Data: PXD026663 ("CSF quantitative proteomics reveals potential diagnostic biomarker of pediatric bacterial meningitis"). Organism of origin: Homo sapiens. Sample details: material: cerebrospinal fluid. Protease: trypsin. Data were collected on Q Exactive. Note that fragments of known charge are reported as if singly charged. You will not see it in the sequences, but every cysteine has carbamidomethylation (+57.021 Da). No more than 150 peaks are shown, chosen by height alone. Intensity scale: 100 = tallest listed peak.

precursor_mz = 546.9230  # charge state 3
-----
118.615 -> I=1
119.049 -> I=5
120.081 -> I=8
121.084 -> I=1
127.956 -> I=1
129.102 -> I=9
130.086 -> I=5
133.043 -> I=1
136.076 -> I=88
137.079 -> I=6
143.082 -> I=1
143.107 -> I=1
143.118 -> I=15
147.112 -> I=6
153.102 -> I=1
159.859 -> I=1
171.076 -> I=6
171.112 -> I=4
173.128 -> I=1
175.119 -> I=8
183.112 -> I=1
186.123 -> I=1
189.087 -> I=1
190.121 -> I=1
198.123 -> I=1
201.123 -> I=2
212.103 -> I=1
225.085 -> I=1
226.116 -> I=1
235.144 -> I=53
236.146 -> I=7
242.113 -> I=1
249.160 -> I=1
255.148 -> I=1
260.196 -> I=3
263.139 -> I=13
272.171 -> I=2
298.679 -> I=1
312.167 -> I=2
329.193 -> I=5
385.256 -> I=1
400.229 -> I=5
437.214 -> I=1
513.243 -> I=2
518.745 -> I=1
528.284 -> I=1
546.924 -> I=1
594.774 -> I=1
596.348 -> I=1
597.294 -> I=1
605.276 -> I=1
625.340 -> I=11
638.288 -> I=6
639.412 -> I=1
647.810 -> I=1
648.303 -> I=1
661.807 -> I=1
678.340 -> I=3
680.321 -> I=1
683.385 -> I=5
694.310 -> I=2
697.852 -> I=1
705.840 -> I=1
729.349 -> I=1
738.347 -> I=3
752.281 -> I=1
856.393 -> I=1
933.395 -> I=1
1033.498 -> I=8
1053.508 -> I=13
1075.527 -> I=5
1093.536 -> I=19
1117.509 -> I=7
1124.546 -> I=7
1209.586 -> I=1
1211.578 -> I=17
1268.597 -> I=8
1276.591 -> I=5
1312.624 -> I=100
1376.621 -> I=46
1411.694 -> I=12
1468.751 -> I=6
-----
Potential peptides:
  YVTSAPM(ox)PEPQAPGR plus a sodium ion in place of a proton (+21.982 Da), site not determined, probability 60%
  YVTSAPMP(ox)EPQAPGR and a sodium ion in place of a proton (+21.982 Da), position not fixed by the fragments, probability 15%
  YVTSAP(ox)MPEPQAPGR and a sodium ion in place of a proton (+21.982 Da), position not fixed by the fragments, probability 15%
The fragments leave the site open.
Observed mass: 1637.747 Da
Matched peaks (top candidate):
m/z 1312.62: y13-CH4SO
m/z 136.08: Y immonium
m/z 235.14: a2
m/z 1376.62: y13
m/z 1211.58: y12-CH4SO
m/z 263.14: b2
m/z 1053.51: y10-CH4SO
m/z 1411.69: y14-CH4SO
m/z 625.34: y6
m/z 175.12: y1
m/z 236.15: a2 13C
m/z 1124.55: y11-CH4SO
m/z 1117.51: y10
m/z 137.08: Y immonium 13C
m/z 171.08: TS-H2O internal
m/z 638.29: y12²⁺
m/z 400.23: y4
m/z 329.19: y3
m/z 738.35: y14²⁺
m/z 312.17: y3-NH3
m/z 201.12: VT internal
m/z 173.13: VT-CO internal
m/z 183.11: VT-H2O internal
m/z 528.28: y5
m/z 546.92: p³⁺
m/z 856.39: y8-NH3
m/z 226.12: PQ internal
m/z 594.77: y11²⁺
m/z 729.35: y14-H2O²⁺
m/z 198.12: PQ-CO internal
m/z 437.21: y8²⁺
m/z 189.09: TS internal